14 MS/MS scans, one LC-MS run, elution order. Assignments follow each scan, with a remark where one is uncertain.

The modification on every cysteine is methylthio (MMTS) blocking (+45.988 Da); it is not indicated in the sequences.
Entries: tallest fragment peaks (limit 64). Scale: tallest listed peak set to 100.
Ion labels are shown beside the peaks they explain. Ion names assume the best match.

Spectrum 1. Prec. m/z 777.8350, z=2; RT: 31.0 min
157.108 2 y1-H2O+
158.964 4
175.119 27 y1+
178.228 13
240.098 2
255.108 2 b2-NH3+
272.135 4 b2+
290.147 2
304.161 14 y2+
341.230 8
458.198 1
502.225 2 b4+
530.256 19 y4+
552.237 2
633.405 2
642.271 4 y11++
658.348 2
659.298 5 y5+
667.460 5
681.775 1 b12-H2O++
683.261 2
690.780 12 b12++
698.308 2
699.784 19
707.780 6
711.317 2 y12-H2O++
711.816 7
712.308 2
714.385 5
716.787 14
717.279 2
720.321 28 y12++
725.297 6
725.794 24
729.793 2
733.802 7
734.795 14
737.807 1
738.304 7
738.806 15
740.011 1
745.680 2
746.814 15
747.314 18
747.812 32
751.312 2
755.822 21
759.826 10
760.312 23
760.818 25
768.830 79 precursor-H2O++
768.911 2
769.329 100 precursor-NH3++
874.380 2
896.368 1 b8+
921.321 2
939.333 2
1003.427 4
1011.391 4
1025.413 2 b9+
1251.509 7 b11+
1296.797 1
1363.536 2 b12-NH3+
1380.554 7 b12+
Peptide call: DRTEATAEEPEER plus a sodium ion in place of a proton (+21.982 Da), site not determined
P(correct): 0.90

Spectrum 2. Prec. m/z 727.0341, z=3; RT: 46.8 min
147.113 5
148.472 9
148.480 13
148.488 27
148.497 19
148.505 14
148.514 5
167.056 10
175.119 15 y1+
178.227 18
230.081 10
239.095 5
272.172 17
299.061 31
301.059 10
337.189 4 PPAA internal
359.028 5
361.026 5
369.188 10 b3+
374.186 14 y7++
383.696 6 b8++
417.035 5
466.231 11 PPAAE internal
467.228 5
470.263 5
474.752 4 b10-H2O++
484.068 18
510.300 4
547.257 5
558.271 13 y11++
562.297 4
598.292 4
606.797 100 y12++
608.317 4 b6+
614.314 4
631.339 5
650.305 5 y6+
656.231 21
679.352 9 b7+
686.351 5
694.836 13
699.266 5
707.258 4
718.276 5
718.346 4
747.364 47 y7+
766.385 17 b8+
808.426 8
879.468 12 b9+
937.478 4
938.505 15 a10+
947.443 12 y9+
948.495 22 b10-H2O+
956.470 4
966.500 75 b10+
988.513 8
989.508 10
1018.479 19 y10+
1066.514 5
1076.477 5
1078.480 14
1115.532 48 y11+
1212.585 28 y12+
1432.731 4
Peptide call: RPDAPAASLSPPAAEPGHSGHR via the M+1 peak
P(correct): 0.99

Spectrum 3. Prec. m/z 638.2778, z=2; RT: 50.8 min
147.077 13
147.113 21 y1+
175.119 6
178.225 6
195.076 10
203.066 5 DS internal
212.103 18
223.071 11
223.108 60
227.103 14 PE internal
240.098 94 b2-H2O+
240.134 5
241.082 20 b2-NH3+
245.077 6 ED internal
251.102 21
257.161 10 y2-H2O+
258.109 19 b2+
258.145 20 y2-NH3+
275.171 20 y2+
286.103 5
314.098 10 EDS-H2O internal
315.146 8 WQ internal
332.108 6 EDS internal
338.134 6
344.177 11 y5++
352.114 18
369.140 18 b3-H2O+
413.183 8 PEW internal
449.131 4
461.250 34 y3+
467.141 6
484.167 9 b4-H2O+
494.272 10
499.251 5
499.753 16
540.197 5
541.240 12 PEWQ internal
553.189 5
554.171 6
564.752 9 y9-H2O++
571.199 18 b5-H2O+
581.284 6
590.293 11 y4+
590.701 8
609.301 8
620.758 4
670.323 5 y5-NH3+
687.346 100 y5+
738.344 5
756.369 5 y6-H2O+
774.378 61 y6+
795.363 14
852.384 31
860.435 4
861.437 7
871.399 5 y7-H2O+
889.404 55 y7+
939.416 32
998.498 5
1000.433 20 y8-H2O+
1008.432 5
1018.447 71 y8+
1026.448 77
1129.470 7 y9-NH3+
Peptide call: EQEDSPEWQK
P(correct): 0.99

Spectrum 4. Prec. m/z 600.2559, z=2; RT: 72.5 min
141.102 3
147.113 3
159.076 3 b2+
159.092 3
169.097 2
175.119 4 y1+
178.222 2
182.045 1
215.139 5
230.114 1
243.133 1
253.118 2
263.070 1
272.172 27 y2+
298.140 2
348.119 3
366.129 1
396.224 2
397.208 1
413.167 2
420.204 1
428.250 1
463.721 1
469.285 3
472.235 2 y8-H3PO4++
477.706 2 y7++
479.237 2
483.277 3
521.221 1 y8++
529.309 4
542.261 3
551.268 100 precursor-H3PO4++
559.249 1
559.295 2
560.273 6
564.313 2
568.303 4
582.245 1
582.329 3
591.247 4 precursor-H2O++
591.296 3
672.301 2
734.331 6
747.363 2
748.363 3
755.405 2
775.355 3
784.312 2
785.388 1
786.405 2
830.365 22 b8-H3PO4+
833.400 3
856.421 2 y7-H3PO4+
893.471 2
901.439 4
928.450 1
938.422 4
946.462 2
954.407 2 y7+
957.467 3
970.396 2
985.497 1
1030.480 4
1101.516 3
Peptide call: SASPCRLS[+79.9663]PR
P(correct): 0.30

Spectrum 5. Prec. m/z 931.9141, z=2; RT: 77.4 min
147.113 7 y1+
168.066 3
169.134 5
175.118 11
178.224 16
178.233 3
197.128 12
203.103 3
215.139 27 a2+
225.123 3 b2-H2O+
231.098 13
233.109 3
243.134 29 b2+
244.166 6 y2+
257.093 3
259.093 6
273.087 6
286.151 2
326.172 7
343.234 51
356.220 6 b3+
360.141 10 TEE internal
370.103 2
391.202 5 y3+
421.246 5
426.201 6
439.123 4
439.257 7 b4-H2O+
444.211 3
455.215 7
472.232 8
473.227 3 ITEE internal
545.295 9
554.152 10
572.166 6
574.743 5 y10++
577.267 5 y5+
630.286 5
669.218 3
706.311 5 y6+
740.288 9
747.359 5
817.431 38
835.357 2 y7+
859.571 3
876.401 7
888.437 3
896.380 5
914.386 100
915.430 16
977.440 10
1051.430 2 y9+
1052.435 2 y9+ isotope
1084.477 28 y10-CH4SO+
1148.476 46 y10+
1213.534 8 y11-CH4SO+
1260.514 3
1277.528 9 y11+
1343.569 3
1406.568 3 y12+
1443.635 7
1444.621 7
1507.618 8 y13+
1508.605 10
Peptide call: EIITEEPSEEEADM[+15.9949]PK
P(correct): 0.99

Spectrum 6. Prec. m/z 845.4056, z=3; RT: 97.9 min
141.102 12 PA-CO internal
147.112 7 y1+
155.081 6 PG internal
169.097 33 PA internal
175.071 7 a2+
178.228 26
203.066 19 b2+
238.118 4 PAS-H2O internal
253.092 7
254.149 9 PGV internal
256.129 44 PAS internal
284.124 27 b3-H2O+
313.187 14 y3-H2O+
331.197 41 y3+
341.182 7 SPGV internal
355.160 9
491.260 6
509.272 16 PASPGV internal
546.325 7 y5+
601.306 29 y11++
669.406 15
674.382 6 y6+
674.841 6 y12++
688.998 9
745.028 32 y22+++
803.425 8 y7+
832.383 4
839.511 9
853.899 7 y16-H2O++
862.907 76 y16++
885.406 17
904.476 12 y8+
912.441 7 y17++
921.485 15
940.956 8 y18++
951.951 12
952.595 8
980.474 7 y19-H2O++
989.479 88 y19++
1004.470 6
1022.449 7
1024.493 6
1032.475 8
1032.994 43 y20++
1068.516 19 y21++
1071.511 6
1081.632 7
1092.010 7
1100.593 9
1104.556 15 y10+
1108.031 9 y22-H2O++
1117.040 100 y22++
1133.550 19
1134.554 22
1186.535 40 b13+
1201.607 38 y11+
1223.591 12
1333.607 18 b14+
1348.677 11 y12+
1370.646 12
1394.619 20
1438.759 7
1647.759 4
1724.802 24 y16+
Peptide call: DSVPASPGVPAADFPAETEQSKPSK with a sodium ion in place of a proton (+21.982 Da); the site is not settled
P(correct): 0.90

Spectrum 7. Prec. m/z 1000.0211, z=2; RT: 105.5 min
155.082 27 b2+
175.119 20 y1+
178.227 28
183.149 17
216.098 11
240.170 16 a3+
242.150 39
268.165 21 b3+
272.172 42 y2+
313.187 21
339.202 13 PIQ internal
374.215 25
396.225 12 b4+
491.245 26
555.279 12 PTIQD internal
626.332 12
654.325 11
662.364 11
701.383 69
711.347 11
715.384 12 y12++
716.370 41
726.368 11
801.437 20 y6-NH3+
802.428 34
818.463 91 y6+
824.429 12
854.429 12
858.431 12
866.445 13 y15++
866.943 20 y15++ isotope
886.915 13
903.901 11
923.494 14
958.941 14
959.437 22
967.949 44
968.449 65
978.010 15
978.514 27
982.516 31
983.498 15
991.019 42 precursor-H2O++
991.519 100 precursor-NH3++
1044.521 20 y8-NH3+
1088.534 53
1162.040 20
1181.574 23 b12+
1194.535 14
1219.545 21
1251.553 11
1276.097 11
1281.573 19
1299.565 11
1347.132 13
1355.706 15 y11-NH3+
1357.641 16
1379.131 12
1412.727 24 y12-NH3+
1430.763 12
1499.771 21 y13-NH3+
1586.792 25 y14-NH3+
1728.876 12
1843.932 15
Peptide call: GPIQSSGPTIQDYLNRPR
P(correct): 0.90

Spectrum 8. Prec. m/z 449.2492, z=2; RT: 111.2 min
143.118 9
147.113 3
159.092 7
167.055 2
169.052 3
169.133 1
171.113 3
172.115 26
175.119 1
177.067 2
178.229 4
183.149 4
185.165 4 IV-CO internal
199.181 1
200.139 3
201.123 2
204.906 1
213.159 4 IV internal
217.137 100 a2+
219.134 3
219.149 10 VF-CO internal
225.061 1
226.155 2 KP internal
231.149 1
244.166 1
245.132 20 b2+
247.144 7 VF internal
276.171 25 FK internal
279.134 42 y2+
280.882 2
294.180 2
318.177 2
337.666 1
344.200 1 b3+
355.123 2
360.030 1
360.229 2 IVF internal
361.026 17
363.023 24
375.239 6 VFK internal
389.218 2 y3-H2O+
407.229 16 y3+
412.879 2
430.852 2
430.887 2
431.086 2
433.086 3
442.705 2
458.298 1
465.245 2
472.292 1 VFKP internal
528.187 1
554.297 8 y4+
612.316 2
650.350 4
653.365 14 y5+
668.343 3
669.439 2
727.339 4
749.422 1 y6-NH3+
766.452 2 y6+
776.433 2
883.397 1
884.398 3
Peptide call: MIVFKPY
P(correct): 0.98

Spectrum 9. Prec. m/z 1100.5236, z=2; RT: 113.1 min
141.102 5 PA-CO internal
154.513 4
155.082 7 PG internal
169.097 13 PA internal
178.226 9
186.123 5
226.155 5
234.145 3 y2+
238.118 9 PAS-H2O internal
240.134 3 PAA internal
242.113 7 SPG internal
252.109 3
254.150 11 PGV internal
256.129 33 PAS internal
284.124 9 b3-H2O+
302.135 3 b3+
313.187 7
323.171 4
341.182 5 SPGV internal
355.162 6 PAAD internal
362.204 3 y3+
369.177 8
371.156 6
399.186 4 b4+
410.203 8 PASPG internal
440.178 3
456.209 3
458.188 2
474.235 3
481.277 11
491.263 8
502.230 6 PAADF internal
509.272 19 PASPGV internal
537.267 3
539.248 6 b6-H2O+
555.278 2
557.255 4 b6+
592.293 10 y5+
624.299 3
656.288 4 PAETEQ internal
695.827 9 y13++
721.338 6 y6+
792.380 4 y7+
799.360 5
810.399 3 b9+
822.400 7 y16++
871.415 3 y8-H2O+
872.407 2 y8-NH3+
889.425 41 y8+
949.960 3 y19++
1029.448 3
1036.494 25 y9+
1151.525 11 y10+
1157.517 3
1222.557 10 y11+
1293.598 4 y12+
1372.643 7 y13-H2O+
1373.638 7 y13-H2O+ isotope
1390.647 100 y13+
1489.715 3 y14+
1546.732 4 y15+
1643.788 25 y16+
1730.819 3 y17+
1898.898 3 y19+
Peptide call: DSVPASPGVPAADFPAETEQSK
P(correct): 0.99

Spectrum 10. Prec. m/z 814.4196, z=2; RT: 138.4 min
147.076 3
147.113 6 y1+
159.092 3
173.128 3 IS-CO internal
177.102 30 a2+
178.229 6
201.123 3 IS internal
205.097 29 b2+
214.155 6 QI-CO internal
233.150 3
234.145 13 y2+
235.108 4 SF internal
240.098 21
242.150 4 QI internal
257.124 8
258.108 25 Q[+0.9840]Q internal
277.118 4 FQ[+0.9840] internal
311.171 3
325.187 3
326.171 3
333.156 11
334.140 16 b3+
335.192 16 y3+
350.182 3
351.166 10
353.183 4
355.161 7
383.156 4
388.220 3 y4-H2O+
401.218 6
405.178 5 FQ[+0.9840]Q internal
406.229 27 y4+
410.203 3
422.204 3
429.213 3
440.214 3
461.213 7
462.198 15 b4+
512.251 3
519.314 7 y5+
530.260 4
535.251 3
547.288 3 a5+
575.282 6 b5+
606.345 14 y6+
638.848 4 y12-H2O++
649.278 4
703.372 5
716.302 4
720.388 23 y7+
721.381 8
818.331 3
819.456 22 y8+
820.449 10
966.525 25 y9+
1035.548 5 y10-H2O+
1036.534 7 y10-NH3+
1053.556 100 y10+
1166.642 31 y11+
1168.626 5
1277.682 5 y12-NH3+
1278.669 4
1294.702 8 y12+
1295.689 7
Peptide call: GFQ[+0.9840]QISFVNSIATSK
P(correct): 0.75
Next best: GFQQ[+0.9840]ISFVNSIATSK [0.25]
These differ only in where the modification sits.

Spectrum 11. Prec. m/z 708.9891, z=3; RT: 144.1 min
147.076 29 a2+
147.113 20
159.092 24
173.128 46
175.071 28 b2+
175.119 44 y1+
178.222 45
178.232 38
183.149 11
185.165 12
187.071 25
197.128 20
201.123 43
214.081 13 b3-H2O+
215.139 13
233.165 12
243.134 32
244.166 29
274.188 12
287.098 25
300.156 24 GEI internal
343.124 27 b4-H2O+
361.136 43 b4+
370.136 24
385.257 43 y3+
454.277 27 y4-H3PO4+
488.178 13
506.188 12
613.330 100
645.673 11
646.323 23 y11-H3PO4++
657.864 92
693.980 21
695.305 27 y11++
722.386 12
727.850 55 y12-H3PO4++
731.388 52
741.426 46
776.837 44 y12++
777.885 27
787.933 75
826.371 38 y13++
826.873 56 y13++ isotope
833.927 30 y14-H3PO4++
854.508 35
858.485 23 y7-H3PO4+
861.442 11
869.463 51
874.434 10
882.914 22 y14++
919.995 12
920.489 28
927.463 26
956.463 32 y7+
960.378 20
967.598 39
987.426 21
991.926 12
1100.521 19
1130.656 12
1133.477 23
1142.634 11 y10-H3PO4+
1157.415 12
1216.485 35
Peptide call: SSGEIVYCGQVFEKS[+79.9663]PLR
P(correct): 0.98

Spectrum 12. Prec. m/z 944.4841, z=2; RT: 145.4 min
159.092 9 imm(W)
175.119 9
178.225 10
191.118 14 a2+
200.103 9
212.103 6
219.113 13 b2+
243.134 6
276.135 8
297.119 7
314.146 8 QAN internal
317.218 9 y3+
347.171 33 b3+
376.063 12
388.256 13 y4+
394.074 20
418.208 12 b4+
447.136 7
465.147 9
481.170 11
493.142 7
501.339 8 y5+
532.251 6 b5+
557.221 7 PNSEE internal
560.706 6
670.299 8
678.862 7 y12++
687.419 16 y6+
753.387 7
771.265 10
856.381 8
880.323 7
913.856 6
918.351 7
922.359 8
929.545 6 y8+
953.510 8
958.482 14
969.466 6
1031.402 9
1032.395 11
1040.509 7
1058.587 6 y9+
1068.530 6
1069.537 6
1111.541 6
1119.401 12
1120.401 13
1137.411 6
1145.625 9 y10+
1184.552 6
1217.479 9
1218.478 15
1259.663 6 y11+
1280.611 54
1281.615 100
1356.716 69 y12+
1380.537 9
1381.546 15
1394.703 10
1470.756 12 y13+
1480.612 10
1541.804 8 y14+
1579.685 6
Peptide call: AFQANPNSEEIWLAAVK
P(correct): 0.99

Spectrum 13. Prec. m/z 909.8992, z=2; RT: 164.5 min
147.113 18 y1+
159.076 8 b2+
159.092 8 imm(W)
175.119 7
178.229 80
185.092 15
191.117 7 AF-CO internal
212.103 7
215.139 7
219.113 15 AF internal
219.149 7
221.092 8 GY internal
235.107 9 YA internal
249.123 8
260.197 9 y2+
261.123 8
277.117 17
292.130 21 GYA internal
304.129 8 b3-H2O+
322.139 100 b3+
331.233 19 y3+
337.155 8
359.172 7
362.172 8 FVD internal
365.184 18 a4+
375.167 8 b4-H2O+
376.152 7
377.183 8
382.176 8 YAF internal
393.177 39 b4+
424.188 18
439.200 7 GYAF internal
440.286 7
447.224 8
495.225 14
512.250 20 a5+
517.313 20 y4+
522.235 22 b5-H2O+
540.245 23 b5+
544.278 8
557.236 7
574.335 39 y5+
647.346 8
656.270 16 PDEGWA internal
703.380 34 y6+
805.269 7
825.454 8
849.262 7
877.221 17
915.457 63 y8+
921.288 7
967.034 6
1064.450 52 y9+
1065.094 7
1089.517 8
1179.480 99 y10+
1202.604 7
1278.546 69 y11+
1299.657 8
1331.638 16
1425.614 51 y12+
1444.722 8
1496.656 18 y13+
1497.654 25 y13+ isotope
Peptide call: TGYAFVDCPDEGWALK via the M+1 peak
P(correct): 0.99

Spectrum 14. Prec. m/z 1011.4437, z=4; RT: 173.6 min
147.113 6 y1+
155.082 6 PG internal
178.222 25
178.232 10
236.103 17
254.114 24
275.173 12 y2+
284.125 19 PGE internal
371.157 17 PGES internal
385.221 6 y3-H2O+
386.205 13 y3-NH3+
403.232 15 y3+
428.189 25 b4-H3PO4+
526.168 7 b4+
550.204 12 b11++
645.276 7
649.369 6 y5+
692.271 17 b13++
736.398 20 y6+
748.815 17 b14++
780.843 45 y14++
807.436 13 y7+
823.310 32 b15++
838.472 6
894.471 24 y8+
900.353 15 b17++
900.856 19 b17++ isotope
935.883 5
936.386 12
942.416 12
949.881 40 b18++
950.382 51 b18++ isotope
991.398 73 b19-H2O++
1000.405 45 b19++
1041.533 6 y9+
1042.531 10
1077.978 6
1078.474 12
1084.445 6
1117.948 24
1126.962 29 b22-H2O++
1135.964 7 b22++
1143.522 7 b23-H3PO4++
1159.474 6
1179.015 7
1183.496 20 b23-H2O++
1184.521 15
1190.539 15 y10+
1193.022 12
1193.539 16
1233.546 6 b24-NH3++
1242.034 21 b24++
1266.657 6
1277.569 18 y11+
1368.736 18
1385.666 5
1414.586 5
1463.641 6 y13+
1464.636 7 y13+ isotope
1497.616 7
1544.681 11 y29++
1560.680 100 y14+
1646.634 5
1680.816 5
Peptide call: SRDS[+79.9663]PTGSSGSFHLCPGVTPSSIVPGESCFSASFVQQK
P(correct): 0.80
Next best: S[+79.9663]RDSPTGSSGSFHLCPGVTPSSIVPGESCFSASFVQQK [0.15]
These differ only in where the modification sits.

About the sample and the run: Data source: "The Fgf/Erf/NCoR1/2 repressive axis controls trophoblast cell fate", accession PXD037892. Sampled organism(s): Mus musculus. Digestion enzyme: trypsin. Precursors were fragmented using HCD.